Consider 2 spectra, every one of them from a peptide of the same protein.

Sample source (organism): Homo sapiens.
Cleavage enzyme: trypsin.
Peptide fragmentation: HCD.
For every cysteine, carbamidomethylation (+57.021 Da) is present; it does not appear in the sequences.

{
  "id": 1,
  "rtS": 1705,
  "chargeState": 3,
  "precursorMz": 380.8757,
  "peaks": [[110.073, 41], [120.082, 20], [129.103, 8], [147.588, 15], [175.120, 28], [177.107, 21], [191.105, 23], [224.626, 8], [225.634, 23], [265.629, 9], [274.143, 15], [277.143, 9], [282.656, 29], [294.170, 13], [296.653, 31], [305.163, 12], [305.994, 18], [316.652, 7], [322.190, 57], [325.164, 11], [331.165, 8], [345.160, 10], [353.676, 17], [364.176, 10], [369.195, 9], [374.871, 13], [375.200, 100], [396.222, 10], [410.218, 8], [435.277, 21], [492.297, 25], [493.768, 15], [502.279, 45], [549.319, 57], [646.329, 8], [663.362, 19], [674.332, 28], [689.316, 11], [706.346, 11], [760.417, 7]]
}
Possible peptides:
#1 HRSPNGGLFR | very strong, 99%
Fragment ions:
ion	m/z
immonium H	110.073
immonium F	120.082
b(2)++	147.588
y(1)	175.120
b(3)++	191.105
b(2)-NH3	277.143
b(2)	294.170
b(5)++	296.653
y(2)-NH3	305.163
b(6)-NH3++	316.652
y(2)	322.190
b(6)++	325.164
b(7)-NH3++	345.160
b(7)++	353.676
b(3)-NH3	364.176
precursor-H2O+++	374.871
precursor-NH3+++	375.200
b(8)++	410.218
y(3)	435.277
y(4)	492.297
y(9)-NH3++	493.768
y(9)++	502.279
y(5)	549.319
y(6)	663.362
b(7)-NH3	689.316
b(7)	706.346
y(7)	760.417

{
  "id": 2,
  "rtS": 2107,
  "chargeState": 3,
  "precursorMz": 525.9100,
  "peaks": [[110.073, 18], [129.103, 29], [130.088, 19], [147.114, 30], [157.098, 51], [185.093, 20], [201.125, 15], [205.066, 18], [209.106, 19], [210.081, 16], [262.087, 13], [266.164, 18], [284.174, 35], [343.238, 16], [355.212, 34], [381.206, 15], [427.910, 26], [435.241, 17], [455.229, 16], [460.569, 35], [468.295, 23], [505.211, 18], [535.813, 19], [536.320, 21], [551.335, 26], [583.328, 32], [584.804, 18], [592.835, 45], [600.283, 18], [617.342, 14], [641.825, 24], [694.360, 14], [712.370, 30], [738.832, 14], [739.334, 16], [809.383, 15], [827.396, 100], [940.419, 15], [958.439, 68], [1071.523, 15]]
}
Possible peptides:
#1 RM(+15.99)NSLMDEDIAHK | strong, 85%
Fragment ions:
ion	m/z
immonium H	110.073
y(1)-H2O	129.103
y(1)-NH3	130.088
y(1)	147.114
int. SL	201.125
int. AH	209.106
int. M(+15.99)N	262.087
y(2)-H2O	266.164
y(2)	284.174
y(3)	355.212
y(4)	468.295
y(5)	583.328
y(6)-H2O	694.360
y(6)	712.370
y(7)-H2O	809.383
y(7)	827.396
y(8)-H2O	940.419
y(8)	958.439
y(9)	1071.523

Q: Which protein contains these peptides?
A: Glutamate receptor ionotropic, delta-1 (GRID1, Q9ULK0).

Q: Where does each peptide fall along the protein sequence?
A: RMNSLMDEDIAHK (879-891), HRSPNGGLFR (968-977).

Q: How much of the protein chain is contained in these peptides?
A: Covered residues: 23/1009 (2%).